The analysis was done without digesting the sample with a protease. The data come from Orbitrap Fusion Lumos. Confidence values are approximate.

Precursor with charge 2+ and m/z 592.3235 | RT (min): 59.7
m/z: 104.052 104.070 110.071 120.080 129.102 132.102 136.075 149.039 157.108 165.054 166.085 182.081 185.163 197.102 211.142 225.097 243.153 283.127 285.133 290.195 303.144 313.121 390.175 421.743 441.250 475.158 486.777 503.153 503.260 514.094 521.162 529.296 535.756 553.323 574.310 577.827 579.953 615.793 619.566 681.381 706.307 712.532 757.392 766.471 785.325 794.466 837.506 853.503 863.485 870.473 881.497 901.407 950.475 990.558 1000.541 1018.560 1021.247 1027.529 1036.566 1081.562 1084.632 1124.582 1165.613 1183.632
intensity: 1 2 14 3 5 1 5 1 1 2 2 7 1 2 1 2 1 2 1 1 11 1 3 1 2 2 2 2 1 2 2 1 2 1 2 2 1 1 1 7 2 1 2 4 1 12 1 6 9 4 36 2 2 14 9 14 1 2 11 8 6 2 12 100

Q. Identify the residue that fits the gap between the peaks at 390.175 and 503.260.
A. The gap comes to 113.085. The residue that fits is leucine or isoleucine (L/I), residue mass 113.084.

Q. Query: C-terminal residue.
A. Phenylalanine, i.e. F.

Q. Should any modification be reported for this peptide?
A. Nope.

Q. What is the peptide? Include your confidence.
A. RPIWQLSHF
Posterior probability: 99%

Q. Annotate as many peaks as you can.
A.
H immonium	110.071
F immonium	120.080
y1	166.085
y2-H2O	285.133
y2	303.144
y3	390.175
b7 2+	441.250
y4	503.260
b4	553.323
b5	681.381
a6	766.471
b6	794.466
a7	853.503
b7-H2O	863.485
b7	881.497
a8	990.558
b8-H2O	1000.541
b8	1018.560
y8	1027.529
parent	1183.632

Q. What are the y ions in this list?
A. y1, y2, y3, y4 and y8.

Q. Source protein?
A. 3-hydroxy-3-methylglutaryl-coenzyme A reductase (HMGCR, P04035, Homo sapiens), residues 230 to 238.